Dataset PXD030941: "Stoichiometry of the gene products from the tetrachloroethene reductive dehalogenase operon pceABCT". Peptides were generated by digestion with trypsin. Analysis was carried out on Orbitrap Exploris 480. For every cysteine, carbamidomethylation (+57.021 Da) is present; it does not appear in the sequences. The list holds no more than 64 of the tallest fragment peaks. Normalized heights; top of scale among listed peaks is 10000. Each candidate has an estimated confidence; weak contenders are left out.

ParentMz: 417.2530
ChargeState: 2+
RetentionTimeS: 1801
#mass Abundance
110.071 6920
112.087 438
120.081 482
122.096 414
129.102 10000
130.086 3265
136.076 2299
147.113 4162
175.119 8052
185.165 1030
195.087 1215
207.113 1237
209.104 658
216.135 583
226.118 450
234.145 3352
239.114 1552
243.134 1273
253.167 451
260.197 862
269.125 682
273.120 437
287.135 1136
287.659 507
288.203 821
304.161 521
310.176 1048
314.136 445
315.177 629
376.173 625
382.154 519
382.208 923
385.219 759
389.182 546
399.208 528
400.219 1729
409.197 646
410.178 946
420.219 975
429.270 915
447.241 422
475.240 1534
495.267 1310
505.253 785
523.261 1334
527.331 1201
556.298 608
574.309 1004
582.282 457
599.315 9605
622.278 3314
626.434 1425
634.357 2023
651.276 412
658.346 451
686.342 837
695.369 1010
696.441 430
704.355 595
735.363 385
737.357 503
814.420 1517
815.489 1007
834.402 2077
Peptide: HTHVVLK
Match confidence: 0.99
Could also be: none in contention
Mods: none | Chemical formula: C38H64N12O9 | Monoisotopic mass: 832.4919 Da | Error: -0.6 ppm | Matched intensity: 32% | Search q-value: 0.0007 | Observed mass: 832.491 Da | Stretches of unproven order: none
Interpreted peaks: 110.071 is H immonium | 129.102 is y1-H2O+ | 130.086 is y1-NH3+ | 147.113 is y1+ | 239.114 is b2+ | 260.197 is y2+ | 287.659 is b5++ | 376.173 is b3+ | 475.240 is b4+ | 556.298 is b5-H2O+ | 574.309 is b5+ | 696.441 is y6+